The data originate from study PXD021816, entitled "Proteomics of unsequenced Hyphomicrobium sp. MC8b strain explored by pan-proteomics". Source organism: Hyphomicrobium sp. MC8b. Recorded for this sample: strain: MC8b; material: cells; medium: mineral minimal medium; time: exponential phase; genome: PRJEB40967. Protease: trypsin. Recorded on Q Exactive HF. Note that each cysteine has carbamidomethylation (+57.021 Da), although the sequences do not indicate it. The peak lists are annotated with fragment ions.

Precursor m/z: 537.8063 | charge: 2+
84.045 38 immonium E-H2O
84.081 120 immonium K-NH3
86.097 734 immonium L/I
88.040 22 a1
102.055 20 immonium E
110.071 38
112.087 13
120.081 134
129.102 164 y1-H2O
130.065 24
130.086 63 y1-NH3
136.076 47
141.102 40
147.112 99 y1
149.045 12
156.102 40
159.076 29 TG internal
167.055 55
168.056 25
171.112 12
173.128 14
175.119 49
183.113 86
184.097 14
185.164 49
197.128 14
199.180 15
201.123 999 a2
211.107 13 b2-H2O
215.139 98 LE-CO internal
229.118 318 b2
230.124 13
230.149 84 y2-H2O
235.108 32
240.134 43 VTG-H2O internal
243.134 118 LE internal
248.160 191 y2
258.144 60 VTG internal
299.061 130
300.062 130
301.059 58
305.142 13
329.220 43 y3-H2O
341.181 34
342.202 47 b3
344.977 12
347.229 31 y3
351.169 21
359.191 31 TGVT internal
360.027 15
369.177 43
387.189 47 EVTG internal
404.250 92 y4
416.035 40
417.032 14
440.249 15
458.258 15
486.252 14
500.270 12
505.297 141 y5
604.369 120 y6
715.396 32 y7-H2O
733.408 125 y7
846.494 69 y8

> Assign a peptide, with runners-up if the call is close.
DLLEVTGVTK, 99%